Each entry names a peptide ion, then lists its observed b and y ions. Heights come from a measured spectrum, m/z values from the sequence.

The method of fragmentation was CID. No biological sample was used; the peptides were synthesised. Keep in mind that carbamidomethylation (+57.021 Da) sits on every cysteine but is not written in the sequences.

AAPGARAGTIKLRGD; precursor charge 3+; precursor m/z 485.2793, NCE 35
• 143.081;2% "b2"
• 240.134;1% "b3"
• 294.677;2% "y5^2+"
• 297.156;1% "b4"
• 298.169;1% "b7^2+"
• 326.680;1% "b8^2+"
• 347.167;1% "y3"
• 351.219;2% "y6^2+"
• 368.193;1% "b5"
• 377.204;1% "b9^2+"
• 430.253;1% "y8^2+"
• 433.746;1% "b10^2+"
• 460.251;6% "y4"
• 465.772;1% "y9^2+"
• 497.793;1% "b11^2+"
• 524.294;1% "b6"
• 543.823;1% "y10^2+"
• 554.335;1% "b12^2+"
• 579.341;3% "y11^2+"
• 588.346;5% "y5"
• 595.331;1% "b7"
• 607.852;11% "y12^2+"
• 652.353;1% "b8"
• 656.378;100% "y13^2+"
• 691.897;2% "y14^2+"
• 701.430;1% "y6"
• 753.400;1% "b9"
• 802.478;1% "y7"
• 859.500;1% "y8"
• 866.484;1% "b10"
• 930.537;1% "y9"
• 994.579;1% "b11"

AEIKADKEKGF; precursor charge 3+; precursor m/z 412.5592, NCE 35
• 166.086;2% "y1"
• 201.087;15% "b2"
• 223.108;1% "y2"
• 257.155;1% "b5^2+"
• 304.674;9% "y5^2+"
• 314.171;1% "b3"
• 351.203;2% "y3"
• 362.187;1% "y6^2+"
• 397.706;5% "y7^2+"
• 442.266;1% "b4"
• 443.237;1% "b8^2+"
• 461.753;17% "y8^2+"
• 480.245;5% "y4"
• 507.285;3% "b9^2+"
• 513.303;1% "b5"
• 518.295;100% "y9^2+"
• 535.796;6% "b10^2+"
• 582.817;14% "y10^2+"
• 608.340;2% "y5"
• 628.330;5% "b6"
• 723.367;1% "y6"
• 756.425;1% "b7"
• 794.404;6% "y7"
• 885.468;1% "b8"
• 922.499;1% "y8"

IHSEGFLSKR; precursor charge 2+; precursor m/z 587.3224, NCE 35
• 175.119;4% "y1"
• 251.150;38% "b2"
• 303.214;2% "y2"
• 336.161;1% "b6^2+"
• 338.182;4% "b3"
• 354.214;1% "y6^2+"
• 390.246;5% "y3"
• 436.219;1% "b8^2+"
• 462.251;4% "y8^2+"
• 467.225;5% "b4"
• 500.267;2% "b9^2+"
• 503.330;5% "y4"
• 524.246;4% "b5"
• 530.780;57% "y9^2+"
• 650.398;3% "y5"
• 671.315;4% "b6"
• 707.420;17% "y6"
• 784.399;3% "b7"
• 836.462;18% "y7"
• 871.431;3% "b8"
• 923.495;100% "y8"
• 999.526;11% "b9"
• 1060.553;1% "y9"

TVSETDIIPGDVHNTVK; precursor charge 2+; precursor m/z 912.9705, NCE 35
• 288.155;1% "b3"
• 347.229;1% "y3"
• 417.198;1% "b4"
• 435.227;1% "y8^2+"
• 461.272;1% "y4"
• 518.246;1% "b5"
• 540.296;1% "y10^2+"
• 596.838;1% "y11^2+"
• 598.331;3% "y5"
• 633.273;3% "b6"
• 654.351;1% "y12^2+"
• 697.399;5% "y6"
• 704.875;1% "y13^2+"
• 739.860;1% "b14^2+"
• 746.357;6% "b7"
• 769.396;1% "y14^2+"
• 790.384;1% "b15^2+"
• 812.912;10% "y15^2+"
• 839.918;1% "b16^2+"
• 859.441;9% "b8"
• 862.447;1% "y16^2+"
• 869.448;3% "y8"
• 956.494;1% "b9"
• 966.500;100% "y9"
• 1013.515;1% "b10"
• 1079.584;22% "y10"
• 1128.542;1% "b11"
• 1192.668;5% "y11"
• 1227.610;1% "b12"
• 1307.695;3% "y12"
• 1364.669;1% "b13"
• 1408.743;2% "y13"
• 1478.712;1% "b14"
• 1537.786;1% "y14"
• 1579.760;1% "b15"
• 1624.818;1% "y15"
• 1678.828;1% "b16"

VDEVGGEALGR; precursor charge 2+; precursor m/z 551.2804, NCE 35
• 175.119;1% "y1"
• 215.103;10% "b2"
• 232.140;11% "y2"
• 273.156;1% "y5^2+"
• 330.177;1% "y7^2+"
• 344.145;26% "b3"
• 345.224;11% "y3"
• 416.262;15% "y4"
• 443.214;25% "b4"
• 444.233;10% "y9^2+"
• 500.235;6% "b5"
• 501.746;3% "y10^2+"
• 545.304;2% "y5"
• 557.257;1% "b6"
• 602.326;20% "y6"
• 659.347;100% "y7"
• 686.299;5% "b7"
• 757.336;4% "b8"
• 758.416;27% "y8"
• 870.420;10% "b9"
• 887.458;12% "y9"
• 927.442;2% "b10"
• 1002.485;3% "y10"

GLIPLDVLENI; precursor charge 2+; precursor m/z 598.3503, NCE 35
• 171.113;1% "b2"
• 246.145;4% "y2"
• 284.197;22% "b3"
• 375.187;4% "y3"
• 381.250;1% "b4"
• 488.271;30% "y4"
• 494.334;6% "b5"
• 587.340;12% "y5"
• 609.361;6% "b6"
• 702.367;8% "y6"
• 708.429;34% "b7"
• 815.451;1% "y7"
• 821.513;9% "b8"
• 912.504;100% "y8"
• 950.556;8% "b9"
• 1025.588;1% "y9"
• 1064.599;6% "b10"
• 1138.672;1% "y10"

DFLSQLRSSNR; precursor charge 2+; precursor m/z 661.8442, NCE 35
• 263.103;4% "b2"
• 289.162;1% "y2"
• 310.167;1% "y5^2+"
• 366.709;1% "y6^2+"
• 376.187;2% "b3"
• 376.194;2% "y3"
• 430.735;1% "b7^2+"
• 430.738;1% "y7^2+"
• 463.219;5% "b4"
• 463.226;5% "y4"
• 474.251;1% "b8^2+"
• 474.254;1% "y8^2+"
• 530.797;3% "y9^2+"
• 591.277;1% "b5"
• 604.331;100% "y10^2+"
• 619.327;1% "y5"
• 704.361;1% "b6"
• 732.411;1% "y6"
• 860.462;3% "b7"
• 860.470;3% "y7"
• 947.495;1% "b8"
• 947.502;1% "y8"
• 1034.526;1% "b9"
• 1060.586;1% "y9"
• 1148.569;4% "b10"

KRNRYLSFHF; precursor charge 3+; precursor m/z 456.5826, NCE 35
• 143.105;1% "b2^2+"
• 152.076;1% "y2^2+"
• 166.086;16% "y1"
• 200.127;1% "b3^2+"
• 225.610;1% "y3^2+"
• 269.126;1% "y4^2+"
• 278.177;7% "b4^2+"
• 285.203;2% "b2"
• 303.145;4% "y2"
• 359.709;1% "b5^2+"
• 399.246;1% "b3"
• 416.251;1% "b6^2+"
• 450.214;1% "y3"
• 459.767;1% "b7^2+"
• 485.251;1% "y7^2+"
• 533.301;38% "b8^2+"
• 537.246;2% "y4"
• 542.272;8% "y8^2+"
• 555.347;1% "b4"
• 601.831;100% "b9^2+"
• 620.323;1% "y9^2+"
• 650.330;1% "y5"
• 813.393;2% "y6"
• 831.495;1% "b6"
• 918.527;1% "b7"
• 969.494;1% "y7"
• 1065.595;1% "b8"
• 1083.537;1% "y8"

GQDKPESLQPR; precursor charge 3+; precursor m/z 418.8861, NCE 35
• 136.589;1% "y2^2+"
• 175.119;1% "y1"
• 186.087;13% "b2"
• 215.108;1% "b4^2+"
• 257.161;3% "y4^2+"
• 272.172;17% "y2"
• 300.677;2% "y5^2+"
• 301.114;2% "b3"
• 328.156;2% "b6^2+"
• 365.198;4% "y6^2+"
• 371.672;2% "b7^2+"
• 400.230;24% "y3"
• 428.214;3% "b8^2+"
• 429.209;1% "b4"
• 492.243;15% "b9^2+"
• 513.314;3% "y4"
• 526.262;9% "b5"
• 535.285;100% "y9^2+"
• 540.770;1% "b10^2+"
• 600.346;4% "y5"
• 655.305;1% "b6"
• 729.389;1% "y6"
• 742.337;3% "b7"
• 826.442;1% "y7"
• 855.421;1% "b8"
• 983.479;1% "b9"

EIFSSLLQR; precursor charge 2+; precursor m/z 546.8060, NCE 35
• 175.119;14% "y1"
• 243.134;25% "b2"
• 265.176;1% "y4^2+"
• 303.178;67% "y2"
• 308.692;1% "y5^2+"
• 352.208;3% "y6^2+"
• 390.202;8% "b3"
• 416.262;100% "y3"
• 425.743;75% "y7^2+"
• 477.234;6% "b4"
• 482.285;1% "y8^2+"
• 529.346;74% "y4"
• 564.266;1% "b5"
• 616.378;57% "y5"
• 677.350;10% "b6"
• 703.410;69% "y6"
• 790.435;8% "b7"
• 850.478;79% "y7"
• 918.493;6% "b8"
• 963.562;1% "y8"

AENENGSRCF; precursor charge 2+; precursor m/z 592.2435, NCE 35
• 166.086;1% "y1"
• 201.087;15% "b2"
• 315.130;12% "b3"
• 326.117;80% "y2"
• 429.689;12% "b8^2+"
• 435.182;1% "y7^2+"
• 444.173;33% "b4"
• 482.218;43% "y3"
• 492.204;99% "y8^2+"
• 509.704;67% "b9^2+"
• 556.725;11% "y9^2+"
• 558.215;30% "b5"
• 569.250;81% "y4"
• 615.237;7% "b6"
• 626.271;98% "y5"
• 702.269;6% "b7"
• 740.314;100% "y6"
• 858.370;91% "b8"
• 869.357;26% "y7"
• 983.400;53% "y8"
• 1018.401;10% "b9"

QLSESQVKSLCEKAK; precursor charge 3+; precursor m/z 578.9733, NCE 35
• 218.150;2% "y2"
• 238.147;1% "y4^2+"
• 242.150;4% "b2"
• 318.163;2% "y5^2+"
• 329.182;2% "b3"
• 346.245;5% "y3"
• 374.705;4% "y6^2+"
• 418.221;9% "y7^2+"
• 458.225;2% "b4"
• 475.287;5% "y4"
• 482.268;16% "y8^2+"
• 494.259;9% "b9^2+"
• 531.802;15% "y9^2+"
• 545.257;2% "b5"
• 550.801;8% "b10^2+"
• 595.832;10% "y10^2+"
• 630.816;7% "b11^2+"
• 635.318;22% "y5"
• 639.348;75% "y11^2+"
• 673.315;1% "b6"
• 695.338;6% "b12^2+"
• 703.869;22% "y12^2+"
• 747.385;100% "y13^2+"
• 748.402;18% "y6"
• 759.385;2% "b13^2+"
• 772.384;1% "b7"
• 794.904;9% "b14^2+"
• 803.927;7% "y14^2+"
• 835.434;12% "y7"
• 900.479;1% "b8"
• 963.529;1% "y8"
• 987.511;1% "b9"
• 1062.598;1% "y9"
• 1100.595;1% "b10"
• 1277.688;1% "y11"